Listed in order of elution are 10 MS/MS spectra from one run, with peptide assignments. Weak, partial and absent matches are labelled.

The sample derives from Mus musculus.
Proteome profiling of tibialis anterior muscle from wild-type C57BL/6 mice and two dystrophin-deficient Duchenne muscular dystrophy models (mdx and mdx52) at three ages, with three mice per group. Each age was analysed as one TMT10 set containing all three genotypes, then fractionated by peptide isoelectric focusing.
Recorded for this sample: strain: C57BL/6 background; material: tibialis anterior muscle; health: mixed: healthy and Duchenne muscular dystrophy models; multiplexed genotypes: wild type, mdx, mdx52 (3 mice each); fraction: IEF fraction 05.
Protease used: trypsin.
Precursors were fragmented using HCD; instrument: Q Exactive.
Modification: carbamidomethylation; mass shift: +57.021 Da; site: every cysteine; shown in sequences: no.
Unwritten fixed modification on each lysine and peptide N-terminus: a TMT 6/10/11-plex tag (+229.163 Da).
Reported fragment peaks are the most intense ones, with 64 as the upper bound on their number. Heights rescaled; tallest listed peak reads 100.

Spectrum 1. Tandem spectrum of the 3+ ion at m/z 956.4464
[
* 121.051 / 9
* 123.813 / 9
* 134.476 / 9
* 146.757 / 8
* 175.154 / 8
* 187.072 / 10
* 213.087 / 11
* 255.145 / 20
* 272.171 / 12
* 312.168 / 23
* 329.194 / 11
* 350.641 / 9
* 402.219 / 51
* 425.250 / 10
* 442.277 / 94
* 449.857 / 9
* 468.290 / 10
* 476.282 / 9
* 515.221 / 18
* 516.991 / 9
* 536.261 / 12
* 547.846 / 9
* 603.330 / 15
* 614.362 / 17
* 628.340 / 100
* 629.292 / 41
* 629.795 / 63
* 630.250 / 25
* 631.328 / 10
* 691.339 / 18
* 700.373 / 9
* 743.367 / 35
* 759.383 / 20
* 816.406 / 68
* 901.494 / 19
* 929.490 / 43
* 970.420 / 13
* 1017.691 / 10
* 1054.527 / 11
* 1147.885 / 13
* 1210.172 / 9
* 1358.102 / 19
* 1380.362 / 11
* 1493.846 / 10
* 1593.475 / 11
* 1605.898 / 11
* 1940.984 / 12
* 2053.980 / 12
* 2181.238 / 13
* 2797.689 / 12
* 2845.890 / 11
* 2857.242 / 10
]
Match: GDTGAQGLP[Oxidation]GPP[Oxidation]GEDGERGDDGEIGPR, 35%
What each peak is: 187.072 = GE internal; 255.145 = y2-NH3+; 272.171 = y2+; 312.168 = y3-NH3+; 329.194 = y3+; 402.219 = b2+; 425.250 = y4-NH3+; 442.277 = y4+; 536.261 = y10++; 603.330 = a5+; 628.340 = y6+; 629.292 = y12++; 629.795 = y12++ isotope; 631.328 = b5+; 743.367 = y7+; 759.383 = b6+; 816.406 = b7+; 901.494 = a8+; 929.490 = b8+

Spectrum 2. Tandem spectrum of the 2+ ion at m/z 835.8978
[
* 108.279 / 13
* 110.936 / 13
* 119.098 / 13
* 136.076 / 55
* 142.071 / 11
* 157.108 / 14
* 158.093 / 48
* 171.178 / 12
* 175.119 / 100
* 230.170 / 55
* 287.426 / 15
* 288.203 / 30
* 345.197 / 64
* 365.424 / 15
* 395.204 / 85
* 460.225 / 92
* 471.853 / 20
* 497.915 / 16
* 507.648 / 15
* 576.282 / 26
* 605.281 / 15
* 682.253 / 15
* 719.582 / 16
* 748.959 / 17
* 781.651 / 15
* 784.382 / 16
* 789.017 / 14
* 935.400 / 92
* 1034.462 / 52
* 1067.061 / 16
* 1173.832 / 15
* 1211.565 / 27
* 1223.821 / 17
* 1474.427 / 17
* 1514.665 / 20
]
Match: DDGSW[Oxidation]EVIEGYR, 70%
What each peak is: 136.076 = imm(Y); 157.108 = y1-H2O+; 158.093 = y1-NH3+; 175.119 = y1+; 230.170 = whole tag; 345.197 = b1+; 395.204 = y3+; 460.225 = b2+; 935.400 = b6+; 1034.462 = b7+; 1211.565 = y10+

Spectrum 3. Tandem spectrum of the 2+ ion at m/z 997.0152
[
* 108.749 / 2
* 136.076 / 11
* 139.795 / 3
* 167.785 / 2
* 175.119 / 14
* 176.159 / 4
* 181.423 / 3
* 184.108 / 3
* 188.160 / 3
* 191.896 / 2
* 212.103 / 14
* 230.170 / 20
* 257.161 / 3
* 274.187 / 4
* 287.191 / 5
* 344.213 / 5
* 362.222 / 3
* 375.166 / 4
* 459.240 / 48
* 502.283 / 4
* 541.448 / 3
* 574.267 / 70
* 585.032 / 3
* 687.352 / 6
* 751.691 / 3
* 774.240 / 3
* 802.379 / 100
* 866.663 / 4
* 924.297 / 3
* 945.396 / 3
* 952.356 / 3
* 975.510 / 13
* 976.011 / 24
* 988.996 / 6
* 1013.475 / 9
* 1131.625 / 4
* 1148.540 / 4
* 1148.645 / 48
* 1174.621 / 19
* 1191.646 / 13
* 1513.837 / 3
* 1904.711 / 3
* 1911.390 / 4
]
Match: GGDDLDPN[Deamidated]YVLSSRVR, 90%
Modifications: deamidation on N8 | Precursor mass error: +2.2 ppm
What each peak is: 136.076 = imm(Y); 175.119 = y1+; 230.170 = whole tag; 257.161 = y2-NH3+; 274.187 = y2+; 287.191 = b1+; 344.213 = b2+; 459.240 = b3+; 574.267 = b4+; 687.352 = b5+; 802.379 = b6+; 1174.621 = y10-NH3+; 1191.646 = y10+

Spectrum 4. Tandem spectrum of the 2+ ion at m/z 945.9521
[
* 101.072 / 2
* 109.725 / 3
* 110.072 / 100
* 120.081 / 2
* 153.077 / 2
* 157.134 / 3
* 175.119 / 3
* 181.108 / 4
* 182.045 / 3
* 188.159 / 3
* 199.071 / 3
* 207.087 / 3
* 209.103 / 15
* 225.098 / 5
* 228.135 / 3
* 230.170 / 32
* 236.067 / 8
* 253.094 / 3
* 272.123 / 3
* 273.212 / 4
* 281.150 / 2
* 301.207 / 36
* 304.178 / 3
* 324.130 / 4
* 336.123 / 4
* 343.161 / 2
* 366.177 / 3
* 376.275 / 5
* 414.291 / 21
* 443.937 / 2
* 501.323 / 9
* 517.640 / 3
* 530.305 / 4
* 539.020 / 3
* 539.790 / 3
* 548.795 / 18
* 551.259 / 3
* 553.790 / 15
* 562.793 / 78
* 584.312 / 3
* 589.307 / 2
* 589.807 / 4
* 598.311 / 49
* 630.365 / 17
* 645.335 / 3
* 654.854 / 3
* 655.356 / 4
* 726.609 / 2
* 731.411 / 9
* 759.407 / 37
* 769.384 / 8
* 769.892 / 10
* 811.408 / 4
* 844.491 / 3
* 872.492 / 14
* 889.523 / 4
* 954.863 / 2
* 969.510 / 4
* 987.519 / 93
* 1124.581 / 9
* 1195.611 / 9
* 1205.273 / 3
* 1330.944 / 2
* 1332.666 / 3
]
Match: AISEELDHALNDM[Oxidation]TS, 99%
Modifications: oxidation on M13 | Precursor mass error: +0.9 ppm
What each peak is: 110.072 = imm(H); 181.108 = HA-CO internal; 209.103 = HA internal; 225.098 = DH-CO internal; 228.135 = LN internal; 230.170 = whole tag; 253.094 = DH internal; 273.212 = a1+; 301.207 = b1+; 324.130 = DHA internal; 336.123 = y3-H2O+; 343.161 = LND internal; 366.177 = LDH internal; 414.291 = b2+; 501.323 = b3+; 553.790 = b8-H2O++; 562.793 = b8++; 589.307 = b9-H2O++; 598.311 = b9++; 630.365 = b4+; 654.854 = b10++; 655.356 = b10++ isotope; 731.411 = a5+; 759.407 = b5+; 769.384 = b12++; 769.892 = b12++ isotope; 844.491 = a6+; 872.492 = b6+; 969.510 = b7-H2O+; 987.519 = b7+; 1124.581 = b8+; 1195.611 = b9+

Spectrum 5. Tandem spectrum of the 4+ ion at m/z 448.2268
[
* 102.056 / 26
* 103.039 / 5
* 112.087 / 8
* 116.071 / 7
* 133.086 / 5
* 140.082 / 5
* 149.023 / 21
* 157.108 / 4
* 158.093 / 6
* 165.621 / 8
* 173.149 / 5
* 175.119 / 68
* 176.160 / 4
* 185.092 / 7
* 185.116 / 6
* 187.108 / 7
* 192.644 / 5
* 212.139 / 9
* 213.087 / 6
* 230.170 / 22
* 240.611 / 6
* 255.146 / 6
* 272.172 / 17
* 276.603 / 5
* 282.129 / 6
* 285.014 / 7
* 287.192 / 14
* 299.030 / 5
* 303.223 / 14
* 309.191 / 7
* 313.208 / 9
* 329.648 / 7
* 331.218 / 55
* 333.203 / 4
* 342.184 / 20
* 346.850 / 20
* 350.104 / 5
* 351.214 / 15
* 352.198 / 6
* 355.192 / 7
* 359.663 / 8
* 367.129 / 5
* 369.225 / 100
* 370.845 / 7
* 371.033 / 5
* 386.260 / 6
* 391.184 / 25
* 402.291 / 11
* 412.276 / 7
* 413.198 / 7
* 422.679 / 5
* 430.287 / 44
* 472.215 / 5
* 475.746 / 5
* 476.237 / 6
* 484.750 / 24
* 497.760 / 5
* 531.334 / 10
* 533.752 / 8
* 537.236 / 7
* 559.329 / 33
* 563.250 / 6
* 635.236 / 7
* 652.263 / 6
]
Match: TVELDVADVPDPPR, carrying a calcium ion in place of two protons (+37.947 Da) at an undetermined site, 90%
What each peak is: 102.056 = imm(E); 112.087 = imm(R-NH3); 157.108 = y1-H2O+; 158.093 = y1-NH3+; 175.119 = y1+; 185.116 = y3++; 230.170 = whole tag; 255.146 = y2-NH3+; 272.172 = y2+; 303.223 = a1+; 331.218 = b1+; 350.104 = VPD[Cation:Ca] internal; 351.214 = y3-H2O+; 352.198 = y3-NH3+; 359.663 = y6++; 369.225 = y3+; 402.291 = a2+; 412.276 = b2-H2O+; 430.287 = b2+; 531.334 = a3+; 559.329 = b3+

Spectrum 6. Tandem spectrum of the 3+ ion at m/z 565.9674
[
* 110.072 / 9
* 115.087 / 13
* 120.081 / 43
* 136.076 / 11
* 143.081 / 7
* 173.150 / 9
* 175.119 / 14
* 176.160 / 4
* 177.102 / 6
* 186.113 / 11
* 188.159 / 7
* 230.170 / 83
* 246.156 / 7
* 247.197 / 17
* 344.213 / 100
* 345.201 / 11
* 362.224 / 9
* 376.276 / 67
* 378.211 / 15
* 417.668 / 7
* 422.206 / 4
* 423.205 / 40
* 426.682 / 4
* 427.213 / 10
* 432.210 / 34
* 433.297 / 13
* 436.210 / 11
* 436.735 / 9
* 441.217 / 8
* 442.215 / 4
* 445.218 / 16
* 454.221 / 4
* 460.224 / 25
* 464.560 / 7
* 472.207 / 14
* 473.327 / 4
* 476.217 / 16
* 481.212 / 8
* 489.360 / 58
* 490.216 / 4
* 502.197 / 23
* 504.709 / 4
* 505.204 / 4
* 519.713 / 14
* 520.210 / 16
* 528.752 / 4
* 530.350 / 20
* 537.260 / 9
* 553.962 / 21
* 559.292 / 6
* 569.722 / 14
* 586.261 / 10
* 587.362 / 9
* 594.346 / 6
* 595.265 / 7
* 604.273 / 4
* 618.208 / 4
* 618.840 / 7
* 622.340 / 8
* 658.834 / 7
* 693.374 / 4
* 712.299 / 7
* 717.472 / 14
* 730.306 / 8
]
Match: DDVVAPDLDLK with a calcium ion in place of two protons (+37.947 Da) (unlocalised), 90%
What each peak is: 230.170 = whole tag; 345.201 = b1+; 376.276 = y1+; 427.213 = y5-NH3++; 442.215 = b2-H2O+; 460.224 = b2+; 489.360 = y2+; 559.292 = b3+; 587.362 = y3-NH3+; 618.840 = y9++; 717.472 = y4+

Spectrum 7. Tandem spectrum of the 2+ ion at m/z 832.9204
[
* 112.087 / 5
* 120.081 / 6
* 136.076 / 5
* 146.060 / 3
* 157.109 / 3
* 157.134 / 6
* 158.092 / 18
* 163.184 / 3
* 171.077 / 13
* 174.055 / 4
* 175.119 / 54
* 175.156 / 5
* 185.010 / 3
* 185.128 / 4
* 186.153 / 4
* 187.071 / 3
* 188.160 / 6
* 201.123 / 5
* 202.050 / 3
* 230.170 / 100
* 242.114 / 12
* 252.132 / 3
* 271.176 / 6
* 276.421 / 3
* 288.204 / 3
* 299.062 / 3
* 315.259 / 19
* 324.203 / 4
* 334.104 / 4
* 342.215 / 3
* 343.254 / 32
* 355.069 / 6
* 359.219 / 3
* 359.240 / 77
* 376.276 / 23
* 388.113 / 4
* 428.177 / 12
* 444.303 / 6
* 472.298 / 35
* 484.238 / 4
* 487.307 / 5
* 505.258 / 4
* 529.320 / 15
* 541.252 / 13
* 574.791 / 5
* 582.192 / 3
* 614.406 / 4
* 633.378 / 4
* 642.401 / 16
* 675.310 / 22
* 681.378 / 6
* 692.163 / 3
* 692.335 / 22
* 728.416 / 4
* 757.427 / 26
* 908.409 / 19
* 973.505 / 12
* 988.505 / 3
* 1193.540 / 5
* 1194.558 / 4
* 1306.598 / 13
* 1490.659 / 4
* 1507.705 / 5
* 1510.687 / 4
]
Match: LEGLDTDW[Dioxidation]DALR, 90%
Modifications: dioxidation on W8 | Precursor mass error: +0.4 ppm
What each peak is: 112.087 = imm(R-NH3); 157.109 = y1-H2O+; 157.134 = AL-CO internal; 158.092 = y1-NH3+; 175.119 = y1+; 185.128 = AL internal; 187.071 = EG internal; 230.170 = whole tag; 271.176 = y2-NH3+; 288.204 = y2+; 315.259 = a1+; 334.104 = DW[Dioxidation] internal; 342.215 = y3-NH3+; 343.254 = b1+; 359.240 = y3+; 444.303 = a2+; 472.298 = b2+; 529.320 = b3+; 614.406 = a4+; 642.401 = b4+; 675.310 = y5-NH3+; 692.335 = y5+; 757.427 = b5+; 908.409 = y7+; 973.505 = b7+; 1193.540 = y10+; 1306.598 = b9+

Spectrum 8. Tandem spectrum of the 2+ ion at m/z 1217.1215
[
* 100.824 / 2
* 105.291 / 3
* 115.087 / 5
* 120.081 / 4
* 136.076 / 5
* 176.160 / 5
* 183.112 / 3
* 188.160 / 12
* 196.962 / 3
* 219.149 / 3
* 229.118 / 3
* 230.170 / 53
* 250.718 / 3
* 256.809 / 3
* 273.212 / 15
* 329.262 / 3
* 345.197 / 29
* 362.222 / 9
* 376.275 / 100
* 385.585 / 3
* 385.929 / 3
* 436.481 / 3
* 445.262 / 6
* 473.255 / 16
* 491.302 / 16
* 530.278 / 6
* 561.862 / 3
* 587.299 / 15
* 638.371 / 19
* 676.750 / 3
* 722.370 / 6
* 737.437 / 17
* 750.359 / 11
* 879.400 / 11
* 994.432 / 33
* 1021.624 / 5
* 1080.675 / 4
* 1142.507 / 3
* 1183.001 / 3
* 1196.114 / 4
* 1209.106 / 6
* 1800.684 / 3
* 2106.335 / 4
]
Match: DQGGYEDFVEGLRVFDK with an M+1 precursor, 90%
Modifications: only the fixed ones
What each peak is: 120.081 = imm(F); 136.076 = imm(Y); 229.118 = VE internal; 230.170 = whole tag; 345.197 = b1+; 376.275 = y1+; 445.262 = a2+; 473.255 = b2+; 491.302 = y2+; 530.278 = b3+; 587.299 = b4+; 638.371 = y3+; 722.370 = a5+; 737.437 = y4+; 750.359 = b5+; 879.400 = b6+; 994.432 = b7+

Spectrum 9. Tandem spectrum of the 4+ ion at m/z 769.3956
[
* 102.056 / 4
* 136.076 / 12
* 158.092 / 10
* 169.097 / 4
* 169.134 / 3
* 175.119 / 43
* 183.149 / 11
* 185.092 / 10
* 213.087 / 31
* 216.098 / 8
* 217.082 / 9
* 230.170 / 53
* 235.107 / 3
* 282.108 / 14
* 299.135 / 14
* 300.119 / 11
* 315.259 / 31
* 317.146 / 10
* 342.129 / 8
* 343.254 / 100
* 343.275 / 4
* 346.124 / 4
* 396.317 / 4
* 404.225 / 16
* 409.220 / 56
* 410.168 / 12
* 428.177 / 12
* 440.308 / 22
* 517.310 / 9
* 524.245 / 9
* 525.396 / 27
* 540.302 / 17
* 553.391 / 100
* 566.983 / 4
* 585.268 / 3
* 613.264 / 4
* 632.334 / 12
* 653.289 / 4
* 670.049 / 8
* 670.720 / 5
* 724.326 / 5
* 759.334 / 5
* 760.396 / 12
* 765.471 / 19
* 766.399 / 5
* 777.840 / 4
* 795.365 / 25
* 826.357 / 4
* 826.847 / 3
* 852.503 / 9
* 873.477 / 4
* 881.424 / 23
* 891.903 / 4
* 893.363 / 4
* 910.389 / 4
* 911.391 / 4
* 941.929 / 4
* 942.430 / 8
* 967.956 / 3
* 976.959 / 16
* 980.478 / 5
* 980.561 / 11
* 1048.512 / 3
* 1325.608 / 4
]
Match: LPIPDSQVLTINPALPVEDAAEDYAR with a calcium ion in place of two protons (+37.947 Da); the site is not settled, 90%
What each peak is: 102.056 = imm(E); 136.076 = imm(Y); 158.092 = y1-NH3+; 169.097 = PA internal; 175.119 = y1+; 185.092 = PD-CO internal; 213.087 = PD internal; 216.098 = SQ internal; 230.170 = whole tag; 235.107 = YA internal; 282.108 = PDS-H2O internal; 300.119 = PDS internal; 315.259 = a1+; 343.254 = b1+; 409.220 = y3+; 428.177 = PDSQ internal; 440.308 = b2+; 524.245 = y4+; 525.396 = a3+; 553.391 = b3+; 653.289 = y5+; 724.326 = y6+; 765.471 = b5+; 777.840 = y14++; 795.365 = y7+; 826.357 = y15-NH3++; 852.503 = b6+; 893.363 = y8-NH3+; 910.389 = y8+; 941.929 = y17++; 942.430 = y17++ isotope; 980.561 = b7+

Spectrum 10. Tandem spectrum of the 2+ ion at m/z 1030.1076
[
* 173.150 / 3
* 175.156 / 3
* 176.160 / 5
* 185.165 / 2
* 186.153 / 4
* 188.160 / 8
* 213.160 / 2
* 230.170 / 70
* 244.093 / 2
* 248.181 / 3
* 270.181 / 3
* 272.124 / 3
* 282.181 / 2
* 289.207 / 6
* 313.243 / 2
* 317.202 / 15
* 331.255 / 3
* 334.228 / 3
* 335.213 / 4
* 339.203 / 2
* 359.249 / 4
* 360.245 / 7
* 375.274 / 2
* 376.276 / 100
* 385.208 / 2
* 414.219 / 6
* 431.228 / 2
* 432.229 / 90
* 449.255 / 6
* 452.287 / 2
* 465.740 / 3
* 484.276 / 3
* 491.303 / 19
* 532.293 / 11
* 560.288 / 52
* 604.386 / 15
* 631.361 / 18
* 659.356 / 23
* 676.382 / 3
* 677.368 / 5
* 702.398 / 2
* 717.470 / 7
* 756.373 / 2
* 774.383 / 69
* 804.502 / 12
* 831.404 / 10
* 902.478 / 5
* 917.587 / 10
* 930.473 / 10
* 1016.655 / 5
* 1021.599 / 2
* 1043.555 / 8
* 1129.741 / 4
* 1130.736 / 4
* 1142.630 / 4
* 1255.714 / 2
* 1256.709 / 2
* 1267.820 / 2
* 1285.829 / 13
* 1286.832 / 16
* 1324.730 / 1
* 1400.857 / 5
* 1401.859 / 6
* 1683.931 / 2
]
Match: SDQVN[Deamidated]GVLVLSLLDK, 99%
Modifications: deamidation on N5 | Precursor mass error: +1.4 ppm
What each peak is: 185.165 = VL-CO internal; 213.160 = VL internal; 230.170 = whole tag; 244.093 = DQ internal; 270.181 = GVL internal; 272.124 = VN[Deamidated]G internal; 289.207 = a1+; 317.202 = b1+; 359.249 = y1-NH3+; 376.276 = y1+; 385.208 = N[Deamidated]GVL internal; 414.219 = b2-H2O+; 432.229 = b2+; 491.303 = y2+; 532.293 = a3+; 560.288 = b3+; 604.386 = y3+; 631.361 = a4+; 659.356 = b4+; 717.470 = y4+; 756.373 = b5-H2O+; 774.383 = b5+; 804.502 = y5+; 831.404 = b6+; 902.478 = a7+; 917.587 = y6+; 930.473 = b7+; 1016.655 = y7+; 1021.599 = prec-NH3++; 1043.555 = b8+; 1129.741 = y8+; 1130.736 = y8+ isotope; 1142.630 = b9+; 1255.714 = b10+; 1256.709 = b10+ isotope; 1267.820 = y10-H2O+; 1285.829 = y10+; 1286.832 = y10+ isotope; 1324.730 = b11-H2O+; 1400.857 = y11+; 1401.859 = y11+ isotope; 1683.931 = b14+